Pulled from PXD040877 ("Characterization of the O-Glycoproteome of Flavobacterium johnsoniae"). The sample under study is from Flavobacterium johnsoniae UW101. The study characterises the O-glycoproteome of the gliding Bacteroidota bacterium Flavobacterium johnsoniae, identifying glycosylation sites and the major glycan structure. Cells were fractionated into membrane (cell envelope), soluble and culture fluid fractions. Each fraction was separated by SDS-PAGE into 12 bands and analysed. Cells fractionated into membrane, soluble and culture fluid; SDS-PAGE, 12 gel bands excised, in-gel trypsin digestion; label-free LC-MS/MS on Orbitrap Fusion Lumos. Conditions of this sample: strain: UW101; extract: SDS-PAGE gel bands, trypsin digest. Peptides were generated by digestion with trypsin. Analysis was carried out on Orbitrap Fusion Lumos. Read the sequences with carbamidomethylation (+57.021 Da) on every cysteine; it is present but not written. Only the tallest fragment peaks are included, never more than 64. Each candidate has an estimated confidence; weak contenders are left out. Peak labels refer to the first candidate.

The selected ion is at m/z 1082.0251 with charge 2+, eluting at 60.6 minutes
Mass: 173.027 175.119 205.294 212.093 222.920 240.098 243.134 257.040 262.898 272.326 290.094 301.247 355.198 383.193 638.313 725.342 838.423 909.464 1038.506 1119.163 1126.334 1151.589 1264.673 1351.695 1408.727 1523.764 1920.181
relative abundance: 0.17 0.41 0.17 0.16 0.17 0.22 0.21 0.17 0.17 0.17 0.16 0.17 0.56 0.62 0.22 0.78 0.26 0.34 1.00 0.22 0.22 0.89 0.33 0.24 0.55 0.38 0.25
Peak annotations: {"175.119": "y1 +R", "638.313": "y5", "725.342": "y6 +S", "838.423": "y7 +L", "909.464": "y8 +A", "1038.506": "y9 +E", "1151.589": "y10 +I", "1264.673": "y11 +I", "1351.695": "y12 +S", "1408.727": "y13 +G", "1523.764": "y14 +D", "383.193": "b4", "355.198": "a4", "243.134": "int IE"}
Top candidate: [-17.0265]-QSAIEQDGSIIEALSNAMFR
Conf.: 0.99
Mods: cyclisation to pyroglutamate on the N-terminus; Error: +2.0 ppm; Protein match: Translation initiation factor IF-1 (infA, A5FN00); Residues the ladder does not order: Q1-I4, E5-Q6, N16-F19